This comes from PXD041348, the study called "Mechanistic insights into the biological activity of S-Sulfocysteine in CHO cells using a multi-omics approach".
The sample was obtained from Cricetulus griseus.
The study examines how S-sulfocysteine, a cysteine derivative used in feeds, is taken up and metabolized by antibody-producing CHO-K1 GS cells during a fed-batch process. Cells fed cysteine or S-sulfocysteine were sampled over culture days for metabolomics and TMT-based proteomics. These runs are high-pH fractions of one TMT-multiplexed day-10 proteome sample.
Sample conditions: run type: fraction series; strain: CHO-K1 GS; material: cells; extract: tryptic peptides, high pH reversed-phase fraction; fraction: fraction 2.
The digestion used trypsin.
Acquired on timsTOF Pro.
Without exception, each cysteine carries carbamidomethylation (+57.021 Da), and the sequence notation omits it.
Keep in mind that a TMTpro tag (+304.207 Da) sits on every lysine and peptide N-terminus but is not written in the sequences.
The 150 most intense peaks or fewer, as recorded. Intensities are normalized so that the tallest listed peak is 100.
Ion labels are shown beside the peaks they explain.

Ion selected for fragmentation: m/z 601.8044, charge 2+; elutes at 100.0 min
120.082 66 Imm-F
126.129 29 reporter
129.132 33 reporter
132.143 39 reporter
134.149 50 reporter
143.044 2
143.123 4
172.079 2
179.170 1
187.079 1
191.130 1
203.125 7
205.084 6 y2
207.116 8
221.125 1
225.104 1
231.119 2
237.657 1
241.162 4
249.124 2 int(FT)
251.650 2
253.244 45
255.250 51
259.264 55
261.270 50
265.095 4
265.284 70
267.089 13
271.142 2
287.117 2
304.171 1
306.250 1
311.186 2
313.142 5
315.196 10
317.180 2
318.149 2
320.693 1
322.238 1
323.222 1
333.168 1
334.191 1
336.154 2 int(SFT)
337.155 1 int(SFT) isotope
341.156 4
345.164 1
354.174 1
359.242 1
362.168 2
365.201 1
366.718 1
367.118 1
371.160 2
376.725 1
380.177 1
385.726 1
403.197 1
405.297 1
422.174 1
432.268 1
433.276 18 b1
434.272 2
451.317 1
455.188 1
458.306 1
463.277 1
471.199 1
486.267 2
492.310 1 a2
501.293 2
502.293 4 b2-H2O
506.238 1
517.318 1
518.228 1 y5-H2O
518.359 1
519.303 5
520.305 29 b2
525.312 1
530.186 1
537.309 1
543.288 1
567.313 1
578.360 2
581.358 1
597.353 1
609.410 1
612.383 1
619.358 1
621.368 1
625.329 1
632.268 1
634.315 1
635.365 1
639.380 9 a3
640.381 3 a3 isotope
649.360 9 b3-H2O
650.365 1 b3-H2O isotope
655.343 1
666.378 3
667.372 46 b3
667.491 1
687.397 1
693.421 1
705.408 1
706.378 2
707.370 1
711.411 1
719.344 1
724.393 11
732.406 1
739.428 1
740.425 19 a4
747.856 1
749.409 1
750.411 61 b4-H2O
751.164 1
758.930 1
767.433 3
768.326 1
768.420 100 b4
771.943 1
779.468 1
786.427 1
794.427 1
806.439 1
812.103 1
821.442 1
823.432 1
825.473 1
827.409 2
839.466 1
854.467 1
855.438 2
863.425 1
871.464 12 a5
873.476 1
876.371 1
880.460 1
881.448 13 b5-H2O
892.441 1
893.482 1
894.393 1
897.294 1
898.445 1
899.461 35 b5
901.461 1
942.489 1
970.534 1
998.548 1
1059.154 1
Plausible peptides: {"QSFTMVAD": 0.98}
Chemical formula: C46[13C]7H84N10[15N]2O17S
Share of listed intensity explained: 57%
Backbone bonds with an ion: 6 of 7
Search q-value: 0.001
Observed mass: 1201.594 Da
Order not fixed by the main ion series: A7-D8